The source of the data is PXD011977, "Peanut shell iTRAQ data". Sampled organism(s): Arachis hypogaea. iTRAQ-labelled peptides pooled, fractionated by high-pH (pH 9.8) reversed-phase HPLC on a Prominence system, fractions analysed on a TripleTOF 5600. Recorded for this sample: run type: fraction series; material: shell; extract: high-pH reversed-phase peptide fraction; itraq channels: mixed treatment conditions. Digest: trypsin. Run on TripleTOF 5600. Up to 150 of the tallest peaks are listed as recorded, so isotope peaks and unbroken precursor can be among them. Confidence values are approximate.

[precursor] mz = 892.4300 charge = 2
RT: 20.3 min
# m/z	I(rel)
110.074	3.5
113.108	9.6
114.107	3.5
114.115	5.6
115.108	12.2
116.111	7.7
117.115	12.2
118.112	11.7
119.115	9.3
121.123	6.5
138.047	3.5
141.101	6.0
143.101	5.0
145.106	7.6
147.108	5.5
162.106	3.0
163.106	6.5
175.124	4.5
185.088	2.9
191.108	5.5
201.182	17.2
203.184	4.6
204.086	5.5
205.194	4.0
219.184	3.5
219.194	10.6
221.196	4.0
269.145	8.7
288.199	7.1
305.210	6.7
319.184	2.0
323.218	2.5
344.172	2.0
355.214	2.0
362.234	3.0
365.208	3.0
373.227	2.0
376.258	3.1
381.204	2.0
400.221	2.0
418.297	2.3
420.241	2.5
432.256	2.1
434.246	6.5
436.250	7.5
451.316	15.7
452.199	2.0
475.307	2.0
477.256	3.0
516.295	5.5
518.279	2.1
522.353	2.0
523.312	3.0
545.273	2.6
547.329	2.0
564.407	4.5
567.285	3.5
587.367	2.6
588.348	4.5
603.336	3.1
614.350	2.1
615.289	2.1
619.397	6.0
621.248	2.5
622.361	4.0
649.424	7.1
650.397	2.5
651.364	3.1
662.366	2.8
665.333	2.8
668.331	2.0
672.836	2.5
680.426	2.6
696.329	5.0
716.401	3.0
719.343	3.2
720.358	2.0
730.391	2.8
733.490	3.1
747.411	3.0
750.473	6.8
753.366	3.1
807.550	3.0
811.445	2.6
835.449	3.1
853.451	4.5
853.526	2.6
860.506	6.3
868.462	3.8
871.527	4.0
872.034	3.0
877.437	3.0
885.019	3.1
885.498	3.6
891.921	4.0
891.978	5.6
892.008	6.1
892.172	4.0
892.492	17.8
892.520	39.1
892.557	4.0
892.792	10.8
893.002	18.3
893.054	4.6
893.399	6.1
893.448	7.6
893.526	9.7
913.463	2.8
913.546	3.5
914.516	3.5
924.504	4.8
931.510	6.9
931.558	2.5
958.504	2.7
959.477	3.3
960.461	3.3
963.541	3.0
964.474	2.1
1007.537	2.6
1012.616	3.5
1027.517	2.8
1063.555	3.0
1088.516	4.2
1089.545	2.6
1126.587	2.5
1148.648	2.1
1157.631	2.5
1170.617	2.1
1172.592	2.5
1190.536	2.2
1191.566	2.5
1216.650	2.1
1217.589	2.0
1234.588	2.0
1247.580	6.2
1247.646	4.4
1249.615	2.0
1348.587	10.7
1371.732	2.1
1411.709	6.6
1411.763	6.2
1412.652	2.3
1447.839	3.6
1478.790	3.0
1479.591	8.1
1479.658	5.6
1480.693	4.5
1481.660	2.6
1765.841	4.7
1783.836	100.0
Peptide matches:
#1 [iTRAQ8plex]-MMEENEEGLEIR: strong
Modified residues: an iTRAQ 8-plex tag on the N-terminus | Molecular formula: C66[13C]7H122N19[15N]O27S2 | Calculated monoisotopic mass: 1782.8435 Da | Matched intensity: 30% | Bonds covered: 6 of 11 | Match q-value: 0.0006 | Stretches of unproven order: N5-E6, E7-E10, I11-R12
Peak annotations: 113.108 (reporter), 114.107 (reporter), 114.115 (reporter), 115.108 (reporter), 116.111 (reporter), 117.115 (reporter), 118.112 (reporter), 119.115 (reporter), 121.123 (reporter), 288.199 (y2), 305.210 (whole tag), 400.221 (y3-NH3), 436.250 (b1), 567.285 (b2), 668.331 (a3), 696.329 (b3), 716.401 (y6), 959.477 (y8), 1088.516 (y9), 1348.587 (y11), 1479.591 (b10-NH3), 1783.836 (p)